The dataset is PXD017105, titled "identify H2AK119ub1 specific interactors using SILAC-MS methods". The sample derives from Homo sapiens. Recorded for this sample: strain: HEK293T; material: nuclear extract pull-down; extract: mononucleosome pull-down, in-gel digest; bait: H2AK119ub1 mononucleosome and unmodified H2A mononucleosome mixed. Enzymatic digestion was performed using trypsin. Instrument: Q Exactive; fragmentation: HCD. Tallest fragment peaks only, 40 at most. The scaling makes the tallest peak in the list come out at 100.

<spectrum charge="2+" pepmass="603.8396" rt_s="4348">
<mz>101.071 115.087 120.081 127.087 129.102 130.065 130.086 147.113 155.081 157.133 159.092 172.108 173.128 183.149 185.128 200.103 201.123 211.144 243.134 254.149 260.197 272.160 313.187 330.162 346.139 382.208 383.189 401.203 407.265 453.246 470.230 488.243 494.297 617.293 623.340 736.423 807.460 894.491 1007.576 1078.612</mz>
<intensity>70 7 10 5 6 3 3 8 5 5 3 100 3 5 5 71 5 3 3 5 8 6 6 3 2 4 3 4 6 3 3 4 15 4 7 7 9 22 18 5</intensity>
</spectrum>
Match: [Carbamidomethyl]-AALSALESFLK (prob. 85%)
PTMs: carbamidomethylation on the N-terminus; Backbone bonds with an ion: 10 of 10; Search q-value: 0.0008; Protein match: DNA-dependent protein kinase catalytic subunit (PRKDC, P78527); Protein positions: 311-321; Species: Homo sapiens; Measured neutral mass: 1205.665 Da
Peak annotations:
101.071 → a1+
120.081 → immonium F
129.102 → y1-H2O+
130.086 → y1-NH3+
147.113 → y1+
157.133 → int AL-CO
172.108 → a2+
173.128 → int LS-CO
185.128 → int AL
200.103 → b2+
201.123 → int LS
243.134 → int LE
254.149 → int ALS-H2O
260.197 → y2+
272.160 → int ALS
313.187 → b3+
382.208 → b4-H2O+
401.203 → int SALE
407.265 → y3+
453.246 → b5-H2O+
494.297 → y4+
623.340 → y5+
736.423 → y6+
807.460 → y7+
894.491 → y8+
1007.576 → y9+
1078.612 → y10+